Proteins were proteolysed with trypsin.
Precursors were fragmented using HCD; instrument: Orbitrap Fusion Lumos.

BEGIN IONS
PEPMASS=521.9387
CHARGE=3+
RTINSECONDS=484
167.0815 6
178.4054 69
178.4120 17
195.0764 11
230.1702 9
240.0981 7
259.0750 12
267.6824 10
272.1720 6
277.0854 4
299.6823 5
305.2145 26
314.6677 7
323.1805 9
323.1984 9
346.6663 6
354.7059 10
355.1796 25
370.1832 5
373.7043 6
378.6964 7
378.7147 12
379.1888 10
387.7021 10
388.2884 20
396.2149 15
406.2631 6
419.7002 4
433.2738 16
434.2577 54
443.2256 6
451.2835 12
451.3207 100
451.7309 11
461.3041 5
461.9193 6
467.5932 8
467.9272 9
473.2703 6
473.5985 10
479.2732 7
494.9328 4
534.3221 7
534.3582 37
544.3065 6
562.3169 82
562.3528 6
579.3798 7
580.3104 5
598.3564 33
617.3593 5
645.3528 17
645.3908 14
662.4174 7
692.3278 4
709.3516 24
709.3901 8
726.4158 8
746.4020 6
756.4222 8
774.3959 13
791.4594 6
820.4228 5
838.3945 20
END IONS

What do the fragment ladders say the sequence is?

The precursor appears at m/z 521.9387 with charge 3+; its neutral mass is 1562.794 Da.

Stepping through the y ions from the C-terminus, beginning from water plus a proton (19.018):
y1 451.3207: +432.3029 = K(+304.21)
y2 598.3564: +147.0357 = M(+15.99)
y3 726.4158: +128.0594 = Q
Delta (MH+ - last y): 837.39 = an open gap

Take a proton (1.007) as the start and read the b series from the N-terminus:
b1 434.2577: +433.2504 = E with the terminal +304.21
b2 562.3169: +128.0592 = Q
b3 709.3516: +147.0347 = M(+15.99)
b4 838.3945: +129.0429 = E
Final b -> MH+ less water: 707.40 = an open gap

Matched peptide: (tmtpro)-EQM(ox)EQM(ox)K(tmtpro). Calculated mass: 1562.793 Da.

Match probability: 0.99
Peak assignments: 267.6824 = y2-CH4SO^2, 299.6823 = y2^2, 305.2145 = tag ion, 406.2631 = a1, 434.2577 = b1, 451.3207 = y1, 534.3221 = a2, 534.3582 = y2-CH4SO, 544.3065 = b2-H2O, 562.3169 = b2, 598.3564 = y2, 645.3528 = b3-CH4SO, 662.4174 = y3-CH4SO, 692.3278 = b3-NH3, 709.3516 = b3, 709.3901 = y3-NH3, 726.4158 = y3, 774.3959 = b4-CH4SO, 791.4594 = y4-CH4SO, 838.3945 = b4